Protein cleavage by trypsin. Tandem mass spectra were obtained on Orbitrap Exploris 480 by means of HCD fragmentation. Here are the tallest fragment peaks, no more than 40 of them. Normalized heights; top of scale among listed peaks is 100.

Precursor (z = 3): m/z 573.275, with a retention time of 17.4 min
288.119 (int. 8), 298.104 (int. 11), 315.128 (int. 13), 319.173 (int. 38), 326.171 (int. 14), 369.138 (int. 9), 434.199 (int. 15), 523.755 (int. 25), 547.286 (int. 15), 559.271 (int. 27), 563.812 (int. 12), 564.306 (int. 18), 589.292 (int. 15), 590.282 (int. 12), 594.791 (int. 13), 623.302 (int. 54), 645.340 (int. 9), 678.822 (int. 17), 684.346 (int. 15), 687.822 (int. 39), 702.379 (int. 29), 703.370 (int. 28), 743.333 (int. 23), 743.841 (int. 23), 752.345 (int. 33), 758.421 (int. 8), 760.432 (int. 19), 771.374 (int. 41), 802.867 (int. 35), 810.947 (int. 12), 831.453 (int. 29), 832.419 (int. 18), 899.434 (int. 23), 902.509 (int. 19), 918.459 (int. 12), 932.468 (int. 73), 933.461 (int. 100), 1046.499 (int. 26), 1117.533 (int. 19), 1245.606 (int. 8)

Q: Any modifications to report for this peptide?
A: No, none.

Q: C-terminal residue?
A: It is arginine (R).

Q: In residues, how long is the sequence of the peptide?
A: It has 16 residues.

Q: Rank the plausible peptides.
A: ITEEGAAFQSHLDGSR
Confidence: 0.99
Also possible: none close

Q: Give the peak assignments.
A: 319.173 -> y3+, 326.171 -> b3-H2O+, 434.199 -> y4+, 523.755 -> y9++, 547.286 -> y5+, 559.271 -> y10++, 594.791 -> y11++, 623.302 -> y12++, 678.822 -> y13-H2O++, 684.346 -> y6+, 687.822 -> y13++, 743.333 -> y14-H2O++, 743.841 -> y14-H2O++ 13C, 752.345 -> y14++, 771.374 -> y7+, 802.867 -> y15++, 899.434 -> y8+, 1046.499 -> y9+, 1117.533 -> y10+, 1245.606 -> y12+

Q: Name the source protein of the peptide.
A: Queuine tRNA-ribosyltransferase (tgt, Q1D3B4), residues 108 to 123.